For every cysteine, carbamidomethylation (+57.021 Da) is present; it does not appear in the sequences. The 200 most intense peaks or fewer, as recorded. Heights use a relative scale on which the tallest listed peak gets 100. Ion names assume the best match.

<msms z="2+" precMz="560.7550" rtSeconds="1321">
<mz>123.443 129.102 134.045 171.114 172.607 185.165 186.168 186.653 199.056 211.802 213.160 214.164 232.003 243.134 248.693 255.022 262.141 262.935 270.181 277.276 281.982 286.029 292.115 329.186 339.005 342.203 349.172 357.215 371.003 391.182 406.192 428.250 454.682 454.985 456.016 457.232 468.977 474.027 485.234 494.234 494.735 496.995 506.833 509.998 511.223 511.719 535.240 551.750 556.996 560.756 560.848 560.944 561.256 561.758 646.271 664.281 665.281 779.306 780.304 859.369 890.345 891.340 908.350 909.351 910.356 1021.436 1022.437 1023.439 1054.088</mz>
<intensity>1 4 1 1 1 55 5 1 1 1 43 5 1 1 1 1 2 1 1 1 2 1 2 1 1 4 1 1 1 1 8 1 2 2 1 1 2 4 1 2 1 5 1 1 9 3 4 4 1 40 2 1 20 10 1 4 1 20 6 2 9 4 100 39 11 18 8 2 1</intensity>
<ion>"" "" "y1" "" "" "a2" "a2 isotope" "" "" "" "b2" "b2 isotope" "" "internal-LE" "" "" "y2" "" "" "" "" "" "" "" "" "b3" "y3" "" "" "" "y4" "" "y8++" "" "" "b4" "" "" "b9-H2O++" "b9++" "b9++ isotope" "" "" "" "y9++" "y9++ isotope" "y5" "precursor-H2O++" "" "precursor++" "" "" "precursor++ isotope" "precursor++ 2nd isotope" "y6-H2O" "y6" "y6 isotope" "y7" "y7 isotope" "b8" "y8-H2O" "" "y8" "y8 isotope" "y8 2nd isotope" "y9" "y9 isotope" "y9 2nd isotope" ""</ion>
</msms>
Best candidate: VLEDEEGSKD
Estimated probability: 99%
Precursor error: +2.0 ppm
Explained intensity: 90%
Backbone bonds with an ion: 9 of 9
Organism: Homo sapiens
Observed mass: 1119.495 Da
Residues whose order the peaks leave open: none

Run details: Taxon: Homo sapiens. Which fragmentation method? HCD.